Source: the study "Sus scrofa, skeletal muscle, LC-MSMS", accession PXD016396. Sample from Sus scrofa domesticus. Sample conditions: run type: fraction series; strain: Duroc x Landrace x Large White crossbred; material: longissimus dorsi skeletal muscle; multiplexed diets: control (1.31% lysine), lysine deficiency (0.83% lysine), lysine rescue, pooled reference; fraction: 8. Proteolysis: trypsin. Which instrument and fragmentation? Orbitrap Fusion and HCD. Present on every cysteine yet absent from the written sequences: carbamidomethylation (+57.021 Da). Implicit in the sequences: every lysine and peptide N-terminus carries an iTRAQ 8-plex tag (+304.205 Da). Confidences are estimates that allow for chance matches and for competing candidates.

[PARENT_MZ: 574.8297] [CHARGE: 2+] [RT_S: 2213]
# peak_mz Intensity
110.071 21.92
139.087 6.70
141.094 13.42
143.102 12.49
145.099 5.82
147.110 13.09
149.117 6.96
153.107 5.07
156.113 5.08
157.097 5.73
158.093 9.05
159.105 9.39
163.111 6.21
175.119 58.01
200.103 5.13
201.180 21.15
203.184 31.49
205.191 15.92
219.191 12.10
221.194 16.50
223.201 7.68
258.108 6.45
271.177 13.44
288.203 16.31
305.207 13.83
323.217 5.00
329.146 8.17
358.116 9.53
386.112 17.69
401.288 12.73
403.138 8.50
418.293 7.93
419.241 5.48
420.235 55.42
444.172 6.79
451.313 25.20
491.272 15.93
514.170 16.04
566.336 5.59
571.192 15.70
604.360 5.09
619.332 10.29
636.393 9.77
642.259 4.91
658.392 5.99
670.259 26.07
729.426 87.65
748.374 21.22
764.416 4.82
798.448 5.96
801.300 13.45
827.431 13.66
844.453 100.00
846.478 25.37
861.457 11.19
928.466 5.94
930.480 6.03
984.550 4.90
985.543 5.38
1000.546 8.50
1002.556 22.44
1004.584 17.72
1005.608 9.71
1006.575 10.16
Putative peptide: DAQELLR (very weak) / DAQEILR (very weak) / DAQEIIR (very weak)
Labelled peaks (best match): y1-NH3 (158.093), y1 (175.119), y2-NH3 (271.177), y2 (288.203), int(AQE) (329.146), y3 (401.288), b1 (420.235), b2 (491.272), b3 (619.332), y5 (658.392), y6 (729.426), b4 (748.374), b5 (861.457)